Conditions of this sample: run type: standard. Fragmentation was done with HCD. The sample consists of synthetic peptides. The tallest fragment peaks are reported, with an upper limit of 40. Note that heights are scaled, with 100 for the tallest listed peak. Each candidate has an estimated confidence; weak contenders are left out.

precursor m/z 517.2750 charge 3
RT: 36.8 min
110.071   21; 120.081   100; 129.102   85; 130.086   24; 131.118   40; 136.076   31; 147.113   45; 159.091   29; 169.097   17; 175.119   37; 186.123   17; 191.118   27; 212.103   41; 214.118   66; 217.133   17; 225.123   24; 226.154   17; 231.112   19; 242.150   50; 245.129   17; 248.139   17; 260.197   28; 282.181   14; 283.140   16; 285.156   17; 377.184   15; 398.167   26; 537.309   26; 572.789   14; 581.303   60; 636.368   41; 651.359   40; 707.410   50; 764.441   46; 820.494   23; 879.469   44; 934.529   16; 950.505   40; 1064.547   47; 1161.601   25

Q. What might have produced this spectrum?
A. IQFPNADLNSRFK - 99%

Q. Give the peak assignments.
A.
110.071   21 [unknown]; 120.081   100 [imm(F)]; 129.102   85 [y1-H2O]; 130.086   24 [y1-NH3]; 131.118   40 [unknown]; 136.076   31 [unknown]; 147.113   45 [y1]; 159.091   29 [unknown]; 169.097   17 [unknown]; 175.119   37 [unknown]; 186.123   17 [unknown]; 191.118   27 [unknown]; 212.103   41 [int(PN)]; 214.118   66 [unknown]; 217.133   17 [y3-NH3^2]; 225.123   24 [b2-NH3]; 226.154   17 [unknown]; 231.112   19 [unknown]; 242.150   50 [b2]; 245.129   17 [int(FP)]; 248.139   17 [unknown]; 260.197   28 [unknown]; 282.181   14 [unknown]; 283.140   16 [int(PNA)]; 285.156   17 [unknown]; 377.184   15 [unknown]; 398.167   26 [int(PNAD)]; 537.309   26 [y4]; 572.789   14 [y10-NH3^2]; 581.303   60 [y10^2]; 636.368   41 [unknown]; 651.359   40 [y5]; 707.410   50 [unknown]; 764.441   46 [y6]; 820.494   23 [unknown]; 879.469   44 [y7]; 934.529   16 [unknown]; 950.505   40 [y8]; 1064.547   47 [y9]; 1161.601   25 [y10]

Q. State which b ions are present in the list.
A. b2.

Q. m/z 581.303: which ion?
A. The annotation at m/z 581.303 is y10^2, which stands for the last 10 residues (PNADLNSRFK), charge 2+.